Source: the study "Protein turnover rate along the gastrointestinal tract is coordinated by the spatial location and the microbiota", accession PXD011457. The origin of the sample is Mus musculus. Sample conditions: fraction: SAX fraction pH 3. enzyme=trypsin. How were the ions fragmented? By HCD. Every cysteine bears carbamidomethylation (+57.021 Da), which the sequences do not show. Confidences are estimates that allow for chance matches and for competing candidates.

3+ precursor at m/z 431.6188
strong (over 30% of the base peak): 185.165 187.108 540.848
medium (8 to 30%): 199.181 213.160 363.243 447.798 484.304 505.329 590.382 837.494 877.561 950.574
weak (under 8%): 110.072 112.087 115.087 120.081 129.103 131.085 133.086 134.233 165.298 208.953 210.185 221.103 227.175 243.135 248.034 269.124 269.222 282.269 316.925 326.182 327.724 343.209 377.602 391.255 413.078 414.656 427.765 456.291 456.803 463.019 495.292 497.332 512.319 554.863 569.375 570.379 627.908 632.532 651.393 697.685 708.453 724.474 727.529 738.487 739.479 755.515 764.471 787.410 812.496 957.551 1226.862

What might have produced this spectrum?
LVLLERLLRPA
Confidence: very strong
Could also be: none close

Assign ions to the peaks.
112.087 R-NH3 immonium; 185.165 a2; 187.108 y2; 199.181 int(LL-CO); 213.160 b2; 227.175 int(LL); 243.135 int(LE); 326.182 y3-NH3; 343.209 y3; 363.243 y6^2; 427.765 y7^2; 456.291 y4; 484.304 y8^2; 512.319 int(LLER); 540.848 y9^2; 569.375 y5; 590.382 y10^2; 708.453 y6-NH3; 724.474 b6; 837.494 y7-NH3; 950.574 y8-NH3

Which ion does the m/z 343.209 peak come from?
The annotation at m/z 343.209 is y3, which stands for the last 3 residues (RPA), charge 1+.